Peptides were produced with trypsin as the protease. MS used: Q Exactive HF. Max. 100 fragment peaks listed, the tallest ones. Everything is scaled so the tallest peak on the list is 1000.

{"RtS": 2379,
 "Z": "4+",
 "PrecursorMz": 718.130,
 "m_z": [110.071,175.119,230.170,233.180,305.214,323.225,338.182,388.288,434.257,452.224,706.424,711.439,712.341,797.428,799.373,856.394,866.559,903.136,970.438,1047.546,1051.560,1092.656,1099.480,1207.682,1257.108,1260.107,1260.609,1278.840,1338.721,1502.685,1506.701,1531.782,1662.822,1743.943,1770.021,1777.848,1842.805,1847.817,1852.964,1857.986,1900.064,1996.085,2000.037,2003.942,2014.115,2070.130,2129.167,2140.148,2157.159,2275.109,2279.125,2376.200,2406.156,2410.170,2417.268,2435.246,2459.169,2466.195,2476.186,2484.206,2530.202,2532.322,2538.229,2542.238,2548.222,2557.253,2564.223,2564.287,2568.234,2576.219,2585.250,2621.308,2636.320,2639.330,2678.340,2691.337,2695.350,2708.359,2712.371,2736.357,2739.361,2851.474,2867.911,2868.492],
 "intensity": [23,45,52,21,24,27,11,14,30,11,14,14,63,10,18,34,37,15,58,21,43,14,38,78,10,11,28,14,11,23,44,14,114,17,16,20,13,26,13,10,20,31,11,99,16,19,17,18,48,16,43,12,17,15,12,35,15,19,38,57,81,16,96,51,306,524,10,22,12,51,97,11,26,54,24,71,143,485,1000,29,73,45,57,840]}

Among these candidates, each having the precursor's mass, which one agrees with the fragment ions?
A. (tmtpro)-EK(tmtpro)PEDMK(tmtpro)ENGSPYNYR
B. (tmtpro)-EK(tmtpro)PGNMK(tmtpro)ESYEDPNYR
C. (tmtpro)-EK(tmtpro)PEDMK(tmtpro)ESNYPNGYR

(tmtpro)-EK(tmtpro)PEDMK(tmtpro)ENGSPYNYR, candidate A. b and y ions matched to peaks: 20 for A, 8 for B and 16 for C.

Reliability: 0.99
Fragment matches:
  175.119 y1
  305.214 cleaved tag
  338.182 y2
  434.257 b1
  452.224 y3
  712.341 y5
  799.373 y6
  856.394 y7
  866.559 b2
  970.438 y8
  1092.656 b4
  1099.480 y9
  1207.682 b5
  1338.721 b6
  1531.782 y10
  1662.822 y11
  1777.848 y12
  1900.064 b8
  1996.085 b9-H2O
  2003.942 y14
  2014.115 b9
  2140.148 b11-H2O
  2532.322 b14
  2678.340 b15-NH3